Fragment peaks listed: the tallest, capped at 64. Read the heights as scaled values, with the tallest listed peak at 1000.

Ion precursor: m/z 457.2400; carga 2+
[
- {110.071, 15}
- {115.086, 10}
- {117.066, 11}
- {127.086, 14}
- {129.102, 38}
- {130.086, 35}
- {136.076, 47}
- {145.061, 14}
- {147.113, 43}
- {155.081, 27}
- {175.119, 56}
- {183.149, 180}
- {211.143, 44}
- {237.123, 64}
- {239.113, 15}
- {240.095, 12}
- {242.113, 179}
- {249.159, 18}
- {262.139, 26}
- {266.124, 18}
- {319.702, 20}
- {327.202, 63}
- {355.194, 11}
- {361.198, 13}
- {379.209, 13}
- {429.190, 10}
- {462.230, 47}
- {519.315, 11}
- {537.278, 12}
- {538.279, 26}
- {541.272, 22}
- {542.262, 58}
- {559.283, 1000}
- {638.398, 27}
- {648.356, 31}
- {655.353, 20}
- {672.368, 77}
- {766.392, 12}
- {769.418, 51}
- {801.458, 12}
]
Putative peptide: SGPLPSAER [very strong, 99%]
Modifications: none
Formula: C38H64N12O14
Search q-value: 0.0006
Precursor neutral mass: 912.465 Da
Interpreted peaks: 175.119 y(1), 462.230 y(4), 559.283 y(5), 672.368 y(6), 769.418 y(7), 145.061 b(2), 242.113 b(3), 355.194 b(4), 541.272 y(5)-H2O, 117.066 a(2), 327.202 a(4), 127.086 internal-GP-CO, 155.081 internal-GP, 183.149 internal-PL-CO, 211.143 internal-PL

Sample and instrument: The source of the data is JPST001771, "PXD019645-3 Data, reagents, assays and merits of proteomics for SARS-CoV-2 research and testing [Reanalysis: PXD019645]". Cell lysates digested, peptides fractionated into many fractions (possibly stable isotope labelled), analysed by LC-MS/MS on an Orbitrap Fusion Lumos; reanalysed with MaxQuant. Sample details: material: cells. Enzymatic digestion was performed using trypsin. For these measurements the instrument was Orbitrap Fusion Lumos.